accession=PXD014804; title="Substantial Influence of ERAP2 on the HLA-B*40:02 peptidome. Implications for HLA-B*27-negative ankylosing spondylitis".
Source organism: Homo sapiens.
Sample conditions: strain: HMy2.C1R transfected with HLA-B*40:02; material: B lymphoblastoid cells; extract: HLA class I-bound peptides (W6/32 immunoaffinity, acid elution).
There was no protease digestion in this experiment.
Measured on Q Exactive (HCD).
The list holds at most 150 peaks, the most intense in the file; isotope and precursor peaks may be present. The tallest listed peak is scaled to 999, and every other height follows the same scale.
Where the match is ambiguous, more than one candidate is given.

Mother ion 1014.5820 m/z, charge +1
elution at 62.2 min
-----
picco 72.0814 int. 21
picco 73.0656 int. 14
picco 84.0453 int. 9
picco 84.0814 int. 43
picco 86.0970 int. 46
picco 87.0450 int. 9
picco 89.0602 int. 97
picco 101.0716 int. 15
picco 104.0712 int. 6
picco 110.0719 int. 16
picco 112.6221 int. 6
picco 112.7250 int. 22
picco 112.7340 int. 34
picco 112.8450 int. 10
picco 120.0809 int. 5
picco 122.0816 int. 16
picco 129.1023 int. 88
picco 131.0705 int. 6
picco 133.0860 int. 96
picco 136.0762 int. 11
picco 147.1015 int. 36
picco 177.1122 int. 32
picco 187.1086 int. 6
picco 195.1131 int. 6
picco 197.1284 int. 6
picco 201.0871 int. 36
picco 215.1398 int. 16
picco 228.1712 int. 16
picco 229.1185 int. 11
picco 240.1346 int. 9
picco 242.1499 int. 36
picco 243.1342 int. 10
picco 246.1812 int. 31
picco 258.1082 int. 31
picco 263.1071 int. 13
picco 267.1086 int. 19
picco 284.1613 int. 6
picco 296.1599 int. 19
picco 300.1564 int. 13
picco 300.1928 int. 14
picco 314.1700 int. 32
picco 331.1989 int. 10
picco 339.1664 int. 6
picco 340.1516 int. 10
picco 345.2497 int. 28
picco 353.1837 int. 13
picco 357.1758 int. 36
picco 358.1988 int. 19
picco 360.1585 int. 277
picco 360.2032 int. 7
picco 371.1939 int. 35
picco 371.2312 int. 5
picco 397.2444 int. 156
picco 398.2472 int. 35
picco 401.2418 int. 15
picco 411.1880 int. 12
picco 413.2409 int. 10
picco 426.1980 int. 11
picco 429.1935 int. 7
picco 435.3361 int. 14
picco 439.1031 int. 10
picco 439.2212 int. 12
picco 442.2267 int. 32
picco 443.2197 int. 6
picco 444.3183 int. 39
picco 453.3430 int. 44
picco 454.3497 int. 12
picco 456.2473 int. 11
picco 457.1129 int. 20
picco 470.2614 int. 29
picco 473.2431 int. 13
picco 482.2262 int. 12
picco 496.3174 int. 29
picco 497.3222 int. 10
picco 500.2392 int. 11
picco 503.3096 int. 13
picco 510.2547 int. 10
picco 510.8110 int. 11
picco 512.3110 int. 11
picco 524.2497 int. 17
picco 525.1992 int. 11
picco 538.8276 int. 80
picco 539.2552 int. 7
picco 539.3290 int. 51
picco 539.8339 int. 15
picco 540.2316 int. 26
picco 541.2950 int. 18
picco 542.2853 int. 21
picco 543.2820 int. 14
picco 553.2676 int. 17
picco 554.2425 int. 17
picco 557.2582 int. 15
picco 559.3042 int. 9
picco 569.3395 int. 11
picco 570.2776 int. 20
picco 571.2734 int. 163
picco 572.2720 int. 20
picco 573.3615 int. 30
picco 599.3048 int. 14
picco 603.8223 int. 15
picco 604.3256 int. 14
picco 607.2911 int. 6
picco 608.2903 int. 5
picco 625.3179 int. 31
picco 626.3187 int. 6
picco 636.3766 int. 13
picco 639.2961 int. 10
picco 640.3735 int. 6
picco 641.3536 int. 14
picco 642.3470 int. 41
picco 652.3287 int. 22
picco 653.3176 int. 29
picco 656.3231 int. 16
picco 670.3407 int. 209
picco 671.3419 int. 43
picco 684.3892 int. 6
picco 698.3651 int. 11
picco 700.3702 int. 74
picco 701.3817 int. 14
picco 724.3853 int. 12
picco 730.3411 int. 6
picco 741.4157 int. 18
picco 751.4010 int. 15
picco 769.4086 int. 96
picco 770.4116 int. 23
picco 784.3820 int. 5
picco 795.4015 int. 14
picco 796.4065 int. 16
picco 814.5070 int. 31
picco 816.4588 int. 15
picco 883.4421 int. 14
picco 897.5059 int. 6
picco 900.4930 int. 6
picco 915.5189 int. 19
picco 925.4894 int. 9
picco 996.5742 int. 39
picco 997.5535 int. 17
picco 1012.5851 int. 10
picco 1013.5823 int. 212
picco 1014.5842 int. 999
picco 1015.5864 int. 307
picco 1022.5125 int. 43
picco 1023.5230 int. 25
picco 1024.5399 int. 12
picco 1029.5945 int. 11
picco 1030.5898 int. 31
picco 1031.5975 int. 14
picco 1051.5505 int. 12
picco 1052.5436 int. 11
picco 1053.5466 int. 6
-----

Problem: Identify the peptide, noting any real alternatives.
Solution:
1. AELQEVVKV 0.99

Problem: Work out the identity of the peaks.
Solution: 1014.5842 = precursor, 1015.5864 = precursor 13C, 670.3407 = b6, 571.2734 = b5, 769.4086 = b7, 86.0970 = L/I immonium, 671.3419 = b6 13C, 84.0814 = K-NH3 immonium, 642.3470 = a6, 444.3183 = y4, 996.5742 = precursor-H2O, 357.1758 = int QEV, 201.0871 = b2, 371.1939 = int ELQ, 314.1700 = b3, 442.2267 = b4, 246.1812 = y2, 814.5070 = y7, 573.3615 = y5, 470.2614 = int LQEV, 653.3176 = b6-NH3, 345.2497 = y3, 770.4116 = b7 13C, 652.3287 = b6-H2O, 72.0814 = V immonium, 572.2720 = b5 13C, 741.4157 = a7, 997.5535 = precursor-NH3, 554.2425 = b5-NH3, 553.2676 = b5-H2O, 228.1712 = y2-H2O, 751.4010 = b7-H2O, 101.0716 = Q immonium, 353.1837 = int ELQ-H2O, 500.2392 = int ELQE, 456.2473 = int QEVV, 84.0453 = E-H2O immonium, 684.3892 = y6-NH3, 339.1664 = int QEV-H2O, 897.5059 = b8

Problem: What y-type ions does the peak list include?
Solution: y2, y3, y4, y5 and y7.